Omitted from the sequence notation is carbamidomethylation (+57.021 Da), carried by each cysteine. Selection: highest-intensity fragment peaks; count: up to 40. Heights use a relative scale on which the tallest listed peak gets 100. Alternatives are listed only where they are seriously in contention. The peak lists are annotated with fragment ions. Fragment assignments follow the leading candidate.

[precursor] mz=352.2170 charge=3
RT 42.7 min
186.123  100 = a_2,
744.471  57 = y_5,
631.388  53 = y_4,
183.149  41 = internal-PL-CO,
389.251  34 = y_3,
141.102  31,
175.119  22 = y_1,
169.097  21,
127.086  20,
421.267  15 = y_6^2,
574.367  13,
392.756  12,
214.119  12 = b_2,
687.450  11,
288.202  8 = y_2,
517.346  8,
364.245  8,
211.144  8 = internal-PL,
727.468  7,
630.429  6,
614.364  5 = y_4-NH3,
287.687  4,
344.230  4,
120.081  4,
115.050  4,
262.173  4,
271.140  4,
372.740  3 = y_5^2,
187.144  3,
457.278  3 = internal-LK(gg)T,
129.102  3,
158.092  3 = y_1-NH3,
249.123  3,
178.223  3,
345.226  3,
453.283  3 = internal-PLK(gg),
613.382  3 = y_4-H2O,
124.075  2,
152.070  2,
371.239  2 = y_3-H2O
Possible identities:
#1 NVPLK(gg)TIR, near certain, 99%
Formula: C46H83N15O13
Theoretical neutral mass: 1053.6295 Da
Mass error: -0.3 ppm
Backbone bonds with an ion: 6 of 7
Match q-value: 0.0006
Observed mass: 1053.629 Da
Residues whose order the peaks leave open: N1-V2

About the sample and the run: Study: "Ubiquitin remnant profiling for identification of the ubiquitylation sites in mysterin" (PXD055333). Sampled organism(s): Homo sapiens. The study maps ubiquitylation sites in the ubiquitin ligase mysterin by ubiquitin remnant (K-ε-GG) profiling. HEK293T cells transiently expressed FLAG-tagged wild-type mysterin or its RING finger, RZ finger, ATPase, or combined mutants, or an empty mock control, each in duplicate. Conditions of this sample: strain: HEK293T; material: cells; genotype: mysterin RING finger mutant (H4014N) overexpression; extract: K-ε-GG ubiquitin remnant peptide enrichment. Digestion of the proteins employed trypsin. The fragmentation method was HCD, and the measurements were made on Orbitrap Fusion Lumos.